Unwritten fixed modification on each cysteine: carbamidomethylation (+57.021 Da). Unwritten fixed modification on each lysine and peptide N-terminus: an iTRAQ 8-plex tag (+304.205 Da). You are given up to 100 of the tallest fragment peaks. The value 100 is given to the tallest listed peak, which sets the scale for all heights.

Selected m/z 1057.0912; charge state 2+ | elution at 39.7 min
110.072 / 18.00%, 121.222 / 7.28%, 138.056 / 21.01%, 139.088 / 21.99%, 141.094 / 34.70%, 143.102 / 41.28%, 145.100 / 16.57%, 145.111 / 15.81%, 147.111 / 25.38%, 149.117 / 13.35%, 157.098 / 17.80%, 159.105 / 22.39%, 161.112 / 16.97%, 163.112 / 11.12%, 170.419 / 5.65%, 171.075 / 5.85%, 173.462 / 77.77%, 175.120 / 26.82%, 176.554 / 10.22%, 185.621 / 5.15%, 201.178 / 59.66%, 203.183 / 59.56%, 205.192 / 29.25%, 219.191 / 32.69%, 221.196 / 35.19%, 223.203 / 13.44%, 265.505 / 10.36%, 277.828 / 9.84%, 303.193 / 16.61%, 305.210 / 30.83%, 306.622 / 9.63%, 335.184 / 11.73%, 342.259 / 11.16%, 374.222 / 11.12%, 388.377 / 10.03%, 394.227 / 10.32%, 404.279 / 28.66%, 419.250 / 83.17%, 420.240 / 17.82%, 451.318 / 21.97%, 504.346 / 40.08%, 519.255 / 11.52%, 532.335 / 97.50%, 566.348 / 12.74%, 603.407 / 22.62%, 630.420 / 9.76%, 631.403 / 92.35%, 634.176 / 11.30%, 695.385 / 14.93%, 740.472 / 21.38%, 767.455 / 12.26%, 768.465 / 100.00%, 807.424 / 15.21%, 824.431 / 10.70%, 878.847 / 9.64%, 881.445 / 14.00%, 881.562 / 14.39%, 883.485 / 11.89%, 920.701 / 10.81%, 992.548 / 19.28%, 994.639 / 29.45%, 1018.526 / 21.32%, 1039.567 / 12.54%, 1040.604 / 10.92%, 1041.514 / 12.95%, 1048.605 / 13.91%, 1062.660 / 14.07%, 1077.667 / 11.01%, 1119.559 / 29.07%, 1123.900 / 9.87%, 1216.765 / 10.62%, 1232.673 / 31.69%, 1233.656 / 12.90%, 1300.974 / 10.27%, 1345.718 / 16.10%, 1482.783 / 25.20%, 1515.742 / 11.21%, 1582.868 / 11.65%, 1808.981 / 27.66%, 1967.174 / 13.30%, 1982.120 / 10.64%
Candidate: NLVHIITHGEEKD
Confidence in the match: very strong
Modified residues: only the fixed ones | Elemental formula: C79[13C]14H153N25[15N]2O28 | Calculated mass: 2112.1789 Da | Error: -5.2 ppm | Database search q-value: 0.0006 | Residues the ladder does not order: K12-D13
Labelled peaks:
b4: 768.465
b2: 532.335
b3: 631.403
b1: 419.250
a2: 504.346
intact tag: 305.210
b6: 994.639
y7: 1119.559
y10: 1482.783
a3: 603.407
a4: 740.472
y6: 1018.526
imm(H): 110.072
y9: 1345.718
y3: 695.385
b5: 881.562
y5: 881.445
y2: 566.348
b7-H2O: 1077.667
y4: 824.431

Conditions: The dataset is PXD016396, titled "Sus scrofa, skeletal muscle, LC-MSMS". The sample was prepared from Sus scrofa domesticus. Sample conditions: run type: fraction series; strain: Duroc x Landrace x Large White crossbred; material: longissimus dorsi skeletal muscle; multiplexed diets: control (1.31% lysine), lysine deficiency (0.83% lysine), lysine rescue, pooled reference; fraction: 14. The protease here was trypsin. Setup: Orbitrap Fusion, HCD.